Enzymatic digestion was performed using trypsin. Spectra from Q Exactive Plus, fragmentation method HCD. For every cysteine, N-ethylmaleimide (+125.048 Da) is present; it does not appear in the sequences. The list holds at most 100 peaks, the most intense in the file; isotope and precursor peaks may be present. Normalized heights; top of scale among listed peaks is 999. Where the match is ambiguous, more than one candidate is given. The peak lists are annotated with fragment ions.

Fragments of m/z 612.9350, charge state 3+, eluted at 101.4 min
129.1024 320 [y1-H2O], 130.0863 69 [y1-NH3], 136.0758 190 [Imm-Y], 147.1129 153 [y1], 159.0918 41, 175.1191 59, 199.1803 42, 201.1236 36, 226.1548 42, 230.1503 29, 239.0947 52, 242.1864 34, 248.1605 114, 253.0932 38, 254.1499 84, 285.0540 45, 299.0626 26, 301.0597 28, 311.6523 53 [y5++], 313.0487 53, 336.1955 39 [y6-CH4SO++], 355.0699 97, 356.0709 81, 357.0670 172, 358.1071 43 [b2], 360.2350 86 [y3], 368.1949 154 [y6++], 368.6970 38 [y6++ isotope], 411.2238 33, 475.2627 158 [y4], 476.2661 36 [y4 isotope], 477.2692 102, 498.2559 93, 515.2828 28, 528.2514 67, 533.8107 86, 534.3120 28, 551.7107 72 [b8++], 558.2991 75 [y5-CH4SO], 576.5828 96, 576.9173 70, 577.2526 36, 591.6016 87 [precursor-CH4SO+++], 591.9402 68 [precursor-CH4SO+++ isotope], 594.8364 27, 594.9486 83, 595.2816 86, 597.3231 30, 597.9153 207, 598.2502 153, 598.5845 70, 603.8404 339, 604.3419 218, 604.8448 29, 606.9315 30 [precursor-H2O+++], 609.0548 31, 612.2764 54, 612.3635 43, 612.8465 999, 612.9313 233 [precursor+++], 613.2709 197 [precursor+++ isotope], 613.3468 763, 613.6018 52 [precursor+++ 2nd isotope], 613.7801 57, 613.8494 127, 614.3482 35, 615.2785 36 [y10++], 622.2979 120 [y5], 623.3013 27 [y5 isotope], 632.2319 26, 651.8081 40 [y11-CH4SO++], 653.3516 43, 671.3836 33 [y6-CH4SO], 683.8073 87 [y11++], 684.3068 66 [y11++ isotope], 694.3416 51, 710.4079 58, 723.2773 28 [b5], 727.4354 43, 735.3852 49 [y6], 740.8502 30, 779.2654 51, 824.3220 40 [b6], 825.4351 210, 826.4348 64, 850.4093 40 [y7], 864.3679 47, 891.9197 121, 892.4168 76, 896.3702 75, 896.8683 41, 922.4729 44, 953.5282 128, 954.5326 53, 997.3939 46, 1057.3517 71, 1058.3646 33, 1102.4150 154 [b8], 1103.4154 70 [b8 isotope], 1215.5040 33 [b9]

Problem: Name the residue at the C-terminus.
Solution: Lysine (K)

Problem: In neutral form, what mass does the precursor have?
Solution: (m/z − 1.00728) × 3 = 1835.783 Da.

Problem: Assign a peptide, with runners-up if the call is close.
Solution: {"CEIHDTYDLM[Oxidation]DGRK": "99%"}
Another precursor seems to contribute: GTIKDLVSYTK/2 at m/z 612.84, with 248.1605 (y2), 411.2238 (y3), 498.2559 (y4), 515.2828 (b5), 597.3231 (y5), 710.4079 (y6), 727.4354 (b7), 825.4351 (y7), 953.5282 (y8)